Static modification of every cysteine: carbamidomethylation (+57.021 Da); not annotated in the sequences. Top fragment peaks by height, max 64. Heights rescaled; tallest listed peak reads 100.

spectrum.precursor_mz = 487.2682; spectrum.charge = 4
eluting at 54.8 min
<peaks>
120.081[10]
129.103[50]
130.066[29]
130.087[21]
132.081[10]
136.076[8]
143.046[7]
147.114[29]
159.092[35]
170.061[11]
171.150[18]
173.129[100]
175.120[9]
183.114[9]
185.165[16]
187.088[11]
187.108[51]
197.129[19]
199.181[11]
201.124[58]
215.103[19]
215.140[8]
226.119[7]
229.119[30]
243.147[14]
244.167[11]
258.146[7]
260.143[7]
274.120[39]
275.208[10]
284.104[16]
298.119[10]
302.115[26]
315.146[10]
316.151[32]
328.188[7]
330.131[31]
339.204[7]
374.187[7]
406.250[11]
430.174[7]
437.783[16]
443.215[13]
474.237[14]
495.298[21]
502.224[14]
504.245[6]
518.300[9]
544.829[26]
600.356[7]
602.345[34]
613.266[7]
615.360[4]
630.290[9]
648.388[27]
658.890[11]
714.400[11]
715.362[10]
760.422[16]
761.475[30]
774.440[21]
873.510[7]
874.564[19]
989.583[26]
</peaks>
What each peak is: y(1)+ +K = 147.114 | y(2)+ +K = 275.208 | y(3)+ +M = 406.250 | y(5)+ +NK = 648.388 | y(6)+ +L = 761.475 | y(7)+ +L = 874.564 | y(7)++ = 437.783 | y(8)+ +D = 989.583 | y(8)++ = 495.298 | y(9)++ +V = 544.829 | y(10)++ +D = 602.345 | y(11)++ +I = 658.890 | b(2)+ +SL = 201.124 | b(3)+ +D = 316.151 | b(5)+ +WQ = 630.290 | y(1)-H2O+ = 129.103 | y(1)-NH3+ = 130.087 | y(12)-NH3++ = 714.400 | b(2)-H2O+ = 183.114 | b(5)-NH3+ = 613.266 | a(2)+ = 173.129 | internal DV-CO = 187.108 | internal DV = 215.103 | internal LD = 229.119 | internal NK = 243.147 | internal KM = 260.143 | internal DW-CO = 274.120 | internal DW = 302.115 | internal WQ = 315.146 | internal IDV = 328.188 | internal DVD = 330.131 | internal NKM = 374.187 | internal DWQ = 430.174 | internal IDVD = 443.215 | imm W = 159.092
Sequence: SLDWQIDVDLLNKMKK (very strong)
Modified residues: none
Chemical formula: C87H144N22O26S
Theoretical neutral mass: 1945.0343 Da
Precursor mass error: +4.8 ppm
Matched intensity: 72%
Backbone bonds with an ion: 12 of 15
Taxon: Homo sapiens

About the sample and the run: Organism: Homo sapiens. Proteins were subjected to digestion with trypsin. Fragmentation | HCD.